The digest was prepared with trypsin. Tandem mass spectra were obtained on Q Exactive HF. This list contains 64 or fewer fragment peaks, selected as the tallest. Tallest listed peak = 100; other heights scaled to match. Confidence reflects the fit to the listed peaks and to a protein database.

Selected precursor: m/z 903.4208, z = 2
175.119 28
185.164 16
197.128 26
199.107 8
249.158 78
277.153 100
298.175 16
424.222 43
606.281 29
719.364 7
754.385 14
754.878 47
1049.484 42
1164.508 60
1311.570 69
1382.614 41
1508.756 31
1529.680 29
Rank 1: IYFAFDSNELSQESR
Confidence in the match: 0.99
PTMs: none | Molecular formula: C80H116N20O28 | Precursor error: +0.1 ppm | Bonds covered: 8 of 14
Labelled peaks:
175.119,y1
249.158,a2
277.153,b2
424.222,b3
606.281,y5
719.364,y6
1049.484,y9
1164.508,y10
1311.570,y11
1382.614,y12
1529.680,y13